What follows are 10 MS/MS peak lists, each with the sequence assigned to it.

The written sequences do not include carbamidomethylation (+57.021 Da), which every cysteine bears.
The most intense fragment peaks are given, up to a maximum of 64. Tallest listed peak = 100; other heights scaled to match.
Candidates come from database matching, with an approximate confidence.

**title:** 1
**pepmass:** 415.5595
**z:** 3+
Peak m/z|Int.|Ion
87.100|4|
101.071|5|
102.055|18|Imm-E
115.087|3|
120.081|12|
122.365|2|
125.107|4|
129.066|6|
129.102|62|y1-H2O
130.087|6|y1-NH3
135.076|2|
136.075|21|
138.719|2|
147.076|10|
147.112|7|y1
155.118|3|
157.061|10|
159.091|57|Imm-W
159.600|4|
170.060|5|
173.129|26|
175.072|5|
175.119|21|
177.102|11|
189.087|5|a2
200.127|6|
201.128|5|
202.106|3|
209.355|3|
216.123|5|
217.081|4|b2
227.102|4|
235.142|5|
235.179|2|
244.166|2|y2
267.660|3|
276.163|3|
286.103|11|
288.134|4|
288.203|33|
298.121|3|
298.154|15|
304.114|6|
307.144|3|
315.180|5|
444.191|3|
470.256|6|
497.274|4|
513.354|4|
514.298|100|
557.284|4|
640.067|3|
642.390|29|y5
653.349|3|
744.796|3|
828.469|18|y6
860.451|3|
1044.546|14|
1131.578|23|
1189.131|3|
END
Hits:
  TDISWLREPK: fairly high
  TDSIWLREPK: very low
Calculated mass: 1243.6561 Da; Precursor mass error: +0.5 ppm; Explained intensity: 32%; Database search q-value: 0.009; From protein: Synaptonemal complex protein 2 (SYCP2, Q9BX26)

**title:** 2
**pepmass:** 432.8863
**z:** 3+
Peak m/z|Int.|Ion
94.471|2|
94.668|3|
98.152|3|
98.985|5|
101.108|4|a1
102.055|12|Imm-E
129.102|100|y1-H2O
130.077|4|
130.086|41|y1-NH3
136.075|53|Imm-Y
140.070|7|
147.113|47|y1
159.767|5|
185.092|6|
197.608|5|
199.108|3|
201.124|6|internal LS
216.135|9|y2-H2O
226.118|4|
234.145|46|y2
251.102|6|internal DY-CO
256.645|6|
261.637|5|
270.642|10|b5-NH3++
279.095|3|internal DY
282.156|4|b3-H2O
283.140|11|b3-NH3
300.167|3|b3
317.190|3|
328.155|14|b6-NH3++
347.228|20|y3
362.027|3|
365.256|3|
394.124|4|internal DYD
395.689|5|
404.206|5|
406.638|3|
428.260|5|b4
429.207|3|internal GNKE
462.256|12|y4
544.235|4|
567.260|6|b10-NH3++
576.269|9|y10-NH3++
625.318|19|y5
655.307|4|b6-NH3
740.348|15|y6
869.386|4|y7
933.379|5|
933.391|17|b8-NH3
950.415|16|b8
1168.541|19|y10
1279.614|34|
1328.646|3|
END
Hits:
  KGNKEDYDLSK: high
Calculated mass: 1295.6357 Da; Precursor mass error: +1.0 ppm; Explained intensity: 80%; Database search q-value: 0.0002; From protein: Secretogranin-3 (SCG3, Q8WXD2)

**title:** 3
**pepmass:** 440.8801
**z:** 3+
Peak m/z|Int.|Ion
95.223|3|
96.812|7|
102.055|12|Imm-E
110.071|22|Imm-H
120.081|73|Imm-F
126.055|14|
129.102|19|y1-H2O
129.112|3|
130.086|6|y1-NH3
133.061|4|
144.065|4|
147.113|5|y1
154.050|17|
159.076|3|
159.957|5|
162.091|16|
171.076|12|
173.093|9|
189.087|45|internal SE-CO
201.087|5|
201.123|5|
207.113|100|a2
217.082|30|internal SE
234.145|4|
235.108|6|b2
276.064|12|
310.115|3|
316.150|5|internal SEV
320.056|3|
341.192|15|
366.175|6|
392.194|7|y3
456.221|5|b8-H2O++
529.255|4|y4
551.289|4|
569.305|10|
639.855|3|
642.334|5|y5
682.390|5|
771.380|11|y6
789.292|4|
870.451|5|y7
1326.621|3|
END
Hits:
  SFSEVELHNMK: high
Calculated mass: 1319.6180 Da; Precursor mass error: +0.4 ppm; Explained intensity: 67%; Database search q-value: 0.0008; From protein: Dystroglycan 1 (DAG1, Q14118)

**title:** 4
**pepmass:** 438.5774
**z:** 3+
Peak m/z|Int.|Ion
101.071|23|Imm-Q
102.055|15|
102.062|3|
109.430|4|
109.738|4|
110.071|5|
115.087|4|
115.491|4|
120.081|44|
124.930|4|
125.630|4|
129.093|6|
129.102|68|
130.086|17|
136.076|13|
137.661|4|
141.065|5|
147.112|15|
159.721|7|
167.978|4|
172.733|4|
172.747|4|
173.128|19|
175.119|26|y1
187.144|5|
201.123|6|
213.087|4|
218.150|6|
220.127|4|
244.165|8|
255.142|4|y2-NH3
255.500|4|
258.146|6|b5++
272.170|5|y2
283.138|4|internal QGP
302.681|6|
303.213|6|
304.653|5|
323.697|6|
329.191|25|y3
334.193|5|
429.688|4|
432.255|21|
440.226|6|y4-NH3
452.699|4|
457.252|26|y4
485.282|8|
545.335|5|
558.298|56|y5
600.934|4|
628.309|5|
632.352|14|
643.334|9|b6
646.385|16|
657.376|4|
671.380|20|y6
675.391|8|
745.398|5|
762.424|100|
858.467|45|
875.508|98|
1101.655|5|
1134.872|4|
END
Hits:
  VKDATQITQGPR: high
Calculated mass: 1312.7099 Da; Precursor mass error: +0.3 ppm; Explained intensity: 24%; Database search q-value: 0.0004; From protein: Neural cell adhesion molecule L1 (L1CAM, P32004)

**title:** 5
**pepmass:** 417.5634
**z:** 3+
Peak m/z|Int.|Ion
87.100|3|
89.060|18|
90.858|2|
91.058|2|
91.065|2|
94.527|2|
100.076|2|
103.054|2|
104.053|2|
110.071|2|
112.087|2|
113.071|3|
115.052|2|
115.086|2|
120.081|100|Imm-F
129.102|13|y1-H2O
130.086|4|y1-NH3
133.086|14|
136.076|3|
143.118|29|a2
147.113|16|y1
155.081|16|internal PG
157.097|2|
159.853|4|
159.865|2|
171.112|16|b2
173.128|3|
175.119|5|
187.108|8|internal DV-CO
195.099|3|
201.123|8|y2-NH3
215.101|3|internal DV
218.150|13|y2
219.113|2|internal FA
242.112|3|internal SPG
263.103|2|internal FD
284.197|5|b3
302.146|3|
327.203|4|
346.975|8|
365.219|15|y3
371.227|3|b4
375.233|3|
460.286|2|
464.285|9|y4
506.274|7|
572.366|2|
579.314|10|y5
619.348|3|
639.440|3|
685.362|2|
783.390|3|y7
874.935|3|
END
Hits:
  AVISPGFDVFAK: high
Calculated mass: 1249.6707 Da; Precursor mass error: -1.8 ppm; Explained intensity: 70%; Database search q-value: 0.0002; From protein: Complement C2 (C2, P06681)

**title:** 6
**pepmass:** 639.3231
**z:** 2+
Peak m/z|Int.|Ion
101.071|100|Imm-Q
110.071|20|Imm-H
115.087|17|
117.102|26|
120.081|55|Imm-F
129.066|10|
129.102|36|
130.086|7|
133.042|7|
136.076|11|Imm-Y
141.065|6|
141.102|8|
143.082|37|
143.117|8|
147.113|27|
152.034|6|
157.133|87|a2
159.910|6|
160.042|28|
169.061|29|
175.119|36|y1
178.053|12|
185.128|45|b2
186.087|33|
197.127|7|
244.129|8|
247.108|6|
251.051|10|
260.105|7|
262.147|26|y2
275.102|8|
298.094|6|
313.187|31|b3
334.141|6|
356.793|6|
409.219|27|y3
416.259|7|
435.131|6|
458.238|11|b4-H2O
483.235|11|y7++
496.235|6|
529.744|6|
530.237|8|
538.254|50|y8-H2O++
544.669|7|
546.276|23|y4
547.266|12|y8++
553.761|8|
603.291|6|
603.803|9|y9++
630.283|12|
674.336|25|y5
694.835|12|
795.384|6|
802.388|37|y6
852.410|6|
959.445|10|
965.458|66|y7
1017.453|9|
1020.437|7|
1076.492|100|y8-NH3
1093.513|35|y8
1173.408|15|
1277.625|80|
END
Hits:
  AIQYQQHFSR: high
Calculated mass: 1276.6313 Da; Precursor mass error: +0.3 ppm; Explained intensity: 58%; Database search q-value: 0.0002; From protein: UPF0764 protein C16orf89 (C16orf89, Q6UX73)

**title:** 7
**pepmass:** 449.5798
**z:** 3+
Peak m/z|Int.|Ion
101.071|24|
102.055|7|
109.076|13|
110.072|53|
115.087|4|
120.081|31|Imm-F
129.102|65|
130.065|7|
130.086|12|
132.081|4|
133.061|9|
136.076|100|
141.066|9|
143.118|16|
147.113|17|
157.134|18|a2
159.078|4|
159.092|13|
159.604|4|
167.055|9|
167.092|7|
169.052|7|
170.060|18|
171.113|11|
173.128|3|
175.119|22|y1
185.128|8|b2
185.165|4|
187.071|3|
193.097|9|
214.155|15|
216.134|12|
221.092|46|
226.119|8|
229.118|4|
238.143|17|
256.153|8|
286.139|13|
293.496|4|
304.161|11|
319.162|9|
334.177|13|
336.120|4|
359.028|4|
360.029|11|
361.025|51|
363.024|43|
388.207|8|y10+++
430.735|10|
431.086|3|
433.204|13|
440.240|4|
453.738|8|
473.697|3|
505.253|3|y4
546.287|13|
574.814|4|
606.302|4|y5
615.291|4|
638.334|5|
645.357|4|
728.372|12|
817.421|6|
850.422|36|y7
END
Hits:
  LAPSKPFTGCIR: fairly high
Calculated mass: 1345.7176 Da; Precursor mass error: -0.1 ppm; Explained intensity: 14%; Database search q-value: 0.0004; From protein: Laminin subunit alpha-4 (LAMA4, Q16363)

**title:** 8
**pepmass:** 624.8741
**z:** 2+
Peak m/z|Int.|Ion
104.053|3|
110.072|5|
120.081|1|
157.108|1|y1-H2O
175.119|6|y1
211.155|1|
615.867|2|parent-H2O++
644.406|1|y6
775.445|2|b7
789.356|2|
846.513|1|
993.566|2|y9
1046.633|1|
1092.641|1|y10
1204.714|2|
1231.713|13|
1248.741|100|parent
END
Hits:
  RVSYVGLVTVR: fairly high
Calculated mass: 1247.7350 Da; Precursor mass error: -1.1 ppm; Explained intensity: 79%; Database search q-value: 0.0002; From protein: IgGFc-binding protein (FCGBP, Q9Y6R7)

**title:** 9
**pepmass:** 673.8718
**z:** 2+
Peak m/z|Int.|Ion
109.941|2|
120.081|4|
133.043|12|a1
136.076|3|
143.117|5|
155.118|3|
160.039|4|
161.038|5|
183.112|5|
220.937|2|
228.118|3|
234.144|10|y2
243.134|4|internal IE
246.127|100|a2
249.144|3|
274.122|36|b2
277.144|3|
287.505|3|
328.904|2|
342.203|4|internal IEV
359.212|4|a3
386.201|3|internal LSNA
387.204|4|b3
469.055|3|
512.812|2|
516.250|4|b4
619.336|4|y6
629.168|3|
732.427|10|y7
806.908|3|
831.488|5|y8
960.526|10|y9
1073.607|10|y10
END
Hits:
  CIIEVLSNALSK: high
Calculated mass: 1345.7275 Da; Precursor mass error: +1.1 ppm; Explained intensity: 79%; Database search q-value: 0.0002; From protein: Secretogranin-1 (CHGB, P05060)

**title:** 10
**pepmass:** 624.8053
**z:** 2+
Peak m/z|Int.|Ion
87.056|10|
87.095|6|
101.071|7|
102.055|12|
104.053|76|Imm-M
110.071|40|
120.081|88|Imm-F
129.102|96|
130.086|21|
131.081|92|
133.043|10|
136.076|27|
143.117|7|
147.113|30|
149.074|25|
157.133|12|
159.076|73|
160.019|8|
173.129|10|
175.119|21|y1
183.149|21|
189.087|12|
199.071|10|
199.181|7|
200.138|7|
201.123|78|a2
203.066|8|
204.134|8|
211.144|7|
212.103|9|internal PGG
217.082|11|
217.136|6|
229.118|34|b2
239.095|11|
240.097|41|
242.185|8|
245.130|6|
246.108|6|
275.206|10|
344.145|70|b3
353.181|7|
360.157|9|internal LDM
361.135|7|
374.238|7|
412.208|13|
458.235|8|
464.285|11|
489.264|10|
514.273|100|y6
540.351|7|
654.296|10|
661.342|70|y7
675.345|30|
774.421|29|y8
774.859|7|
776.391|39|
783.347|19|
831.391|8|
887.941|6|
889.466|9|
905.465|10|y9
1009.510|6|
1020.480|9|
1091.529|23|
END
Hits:
  DLDMLFPGGAGR: high
Calculated mass: 1247.5969 Da; Precursor mass error: -0.6 ppm; Explained intensity: 40%; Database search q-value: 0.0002; From protein: N-acetyl-beta-glucosaminyl-glycoprotein 4-beta-N-acetylgalactosaminyltransferase 1 (B4GALNT4, Q76KP1)

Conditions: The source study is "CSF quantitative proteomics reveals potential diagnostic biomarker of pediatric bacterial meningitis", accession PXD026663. Organism of origin: Homo sapiens. The proteins had been digested by trypsin. Which instrument? Q Exactive. Where isotope peaks gave a fragment's charge, it was converted to its singly charged m/z.